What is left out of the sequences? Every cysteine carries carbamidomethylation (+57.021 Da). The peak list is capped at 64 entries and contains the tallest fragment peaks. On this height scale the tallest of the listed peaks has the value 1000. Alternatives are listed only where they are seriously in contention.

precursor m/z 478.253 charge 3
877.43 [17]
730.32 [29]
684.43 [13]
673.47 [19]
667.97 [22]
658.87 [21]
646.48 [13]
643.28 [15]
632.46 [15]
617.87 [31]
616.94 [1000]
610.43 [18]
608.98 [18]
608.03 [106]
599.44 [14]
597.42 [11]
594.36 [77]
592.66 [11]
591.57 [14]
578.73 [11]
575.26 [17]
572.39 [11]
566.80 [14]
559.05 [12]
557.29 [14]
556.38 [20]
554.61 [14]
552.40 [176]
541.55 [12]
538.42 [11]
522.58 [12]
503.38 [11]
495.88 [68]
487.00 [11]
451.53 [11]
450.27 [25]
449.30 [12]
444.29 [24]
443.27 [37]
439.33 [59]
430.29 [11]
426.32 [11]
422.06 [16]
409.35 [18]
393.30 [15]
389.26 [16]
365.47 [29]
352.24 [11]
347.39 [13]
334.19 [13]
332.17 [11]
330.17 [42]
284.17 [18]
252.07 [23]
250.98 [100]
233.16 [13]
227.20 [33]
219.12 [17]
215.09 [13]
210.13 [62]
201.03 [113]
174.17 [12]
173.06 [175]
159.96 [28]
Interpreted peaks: 730.32 y7 | 495.88 y9²⁺ | 552.40 y10²⁺ | 616.94 y11²⁺ | 201.03 b2 | 330.17 b3 | 443.27 b4 | 173.06 a2 | 608.03 y11-H2O²⁺ or b11²⁺
Candidate sequences:
1. SLELLFSSSHNAK - secure, 99%
Calculated mass: 1431.7358 Da; Bonds covered: 4 of 12; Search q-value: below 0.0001; Source protein: Ras-specific guanine nucleotide-releasing factor 1 (Rasgrf1, P27671); Residues the ladder does not order: S1-L2, L5-F6, S7-K13

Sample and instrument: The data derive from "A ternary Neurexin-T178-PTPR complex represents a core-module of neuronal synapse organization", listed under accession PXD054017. The study covers Mus musculus and Rattus norvegicus. Recorded for this sample: material: brain membrane fraction; treatment: affinity purification with anti-NRX1A; method: Orbitrap Elite, CID top10. Digestion protease: trypsin. Fragment masses are of low resolution, good to about 0.5 m/z.